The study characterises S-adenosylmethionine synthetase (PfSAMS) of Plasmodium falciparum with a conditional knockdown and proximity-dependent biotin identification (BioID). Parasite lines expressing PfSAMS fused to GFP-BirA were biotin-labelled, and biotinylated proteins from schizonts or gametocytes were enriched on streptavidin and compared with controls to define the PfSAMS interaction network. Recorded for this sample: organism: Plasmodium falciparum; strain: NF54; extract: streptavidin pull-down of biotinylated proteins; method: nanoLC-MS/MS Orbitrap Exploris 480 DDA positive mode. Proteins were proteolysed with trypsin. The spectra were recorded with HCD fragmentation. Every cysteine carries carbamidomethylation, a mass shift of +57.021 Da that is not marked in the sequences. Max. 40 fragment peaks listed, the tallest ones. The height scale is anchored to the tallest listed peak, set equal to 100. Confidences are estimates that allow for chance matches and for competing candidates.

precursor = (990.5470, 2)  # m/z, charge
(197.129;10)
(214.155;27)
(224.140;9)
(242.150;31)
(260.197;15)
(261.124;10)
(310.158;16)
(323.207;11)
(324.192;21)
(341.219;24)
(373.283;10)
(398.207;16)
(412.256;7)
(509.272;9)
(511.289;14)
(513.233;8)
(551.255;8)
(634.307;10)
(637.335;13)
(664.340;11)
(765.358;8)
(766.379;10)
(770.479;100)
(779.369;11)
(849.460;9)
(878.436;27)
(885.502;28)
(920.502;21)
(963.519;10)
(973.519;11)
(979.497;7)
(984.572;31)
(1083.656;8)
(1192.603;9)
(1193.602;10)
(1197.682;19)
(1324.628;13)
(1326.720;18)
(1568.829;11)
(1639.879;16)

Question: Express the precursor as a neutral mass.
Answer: 1979.079 Da [(m/z − 1.00728) × 2].

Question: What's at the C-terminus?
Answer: Lysine (K).

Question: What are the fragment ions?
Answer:
- 260.197: y2 +IK
- 373.283: y3 +I
- 770.479: y7
- 885.502: y8 +D
- 984.572: y9 +V
- 1197.682: y11 +NV
- 1326.720: y12 +E
- 1568.829: y14 +NQ
- 1639.879: y15 +A
- 242.150: b2 +QL
- 341.219: b3 +V
- 412.256: b4 +A
- 224.140: b2-H2O
- 323.207: b3-H2O
- 324.192: b3-NH3
- 509.272: b5-NH3
- 637.335: b6-NH3
- 766.379: b7-NH3
- 979.497: b9-NH3
- 1192.603: b11-H2O
- 214.155: a2
- 398.207: internal PSNV
- 511.289: internal PSNVI
- 1193.602: b11-H2O iso1

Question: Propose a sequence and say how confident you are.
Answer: QLVANQENVVDPSNVIIK
Chance of being right: 0.99